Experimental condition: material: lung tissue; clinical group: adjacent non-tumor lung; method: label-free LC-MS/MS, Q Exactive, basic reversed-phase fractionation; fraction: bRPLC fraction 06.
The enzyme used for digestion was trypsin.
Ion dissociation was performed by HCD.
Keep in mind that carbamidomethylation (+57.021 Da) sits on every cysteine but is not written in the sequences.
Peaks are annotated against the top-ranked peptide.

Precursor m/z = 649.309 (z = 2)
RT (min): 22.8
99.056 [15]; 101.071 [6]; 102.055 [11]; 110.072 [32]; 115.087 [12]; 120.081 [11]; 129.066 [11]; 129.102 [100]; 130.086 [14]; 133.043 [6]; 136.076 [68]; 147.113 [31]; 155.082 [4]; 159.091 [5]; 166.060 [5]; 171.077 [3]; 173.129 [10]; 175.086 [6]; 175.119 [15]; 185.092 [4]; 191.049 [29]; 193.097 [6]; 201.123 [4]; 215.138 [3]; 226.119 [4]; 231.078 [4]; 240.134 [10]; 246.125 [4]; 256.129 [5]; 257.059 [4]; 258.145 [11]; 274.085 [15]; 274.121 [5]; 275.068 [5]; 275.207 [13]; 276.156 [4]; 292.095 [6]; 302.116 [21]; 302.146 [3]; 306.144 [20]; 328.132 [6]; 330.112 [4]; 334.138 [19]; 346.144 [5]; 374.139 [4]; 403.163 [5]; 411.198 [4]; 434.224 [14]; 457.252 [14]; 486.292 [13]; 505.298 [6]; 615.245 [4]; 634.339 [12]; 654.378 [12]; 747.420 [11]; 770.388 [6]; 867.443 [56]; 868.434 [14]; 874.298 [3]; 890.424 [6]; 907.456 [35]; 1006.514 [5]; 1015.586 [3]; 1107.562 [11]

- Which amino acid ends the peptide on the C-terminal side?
  That is lysine (K).

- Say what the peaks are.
  E immonium: 102.055
y1-H2O: 129.102
y1-NH3: 130.086
C(cam) immonium: 133.043
y1: 147.113
b1: 191.049
b2-H2O: 274.085
y2: 275.207
b2: 292.095
int(CLE): 403.163
y4: 505.298
y5: 634.339
y6: 747.420
y7-NH3: 890.424
y7: 907.456
y8: 1006.514
y9: 1107.562

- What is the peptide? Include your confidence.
  (carb)-M(ox)TVCLETEKK (prob. 99%)

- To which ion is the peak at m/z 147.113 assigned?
  At m/z 147.113 the ion is y1, which denotes the last residue (K), charge 1+.

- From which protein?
  Biliverdin reductase A (BLVRA, P53004), residues 201 to 210.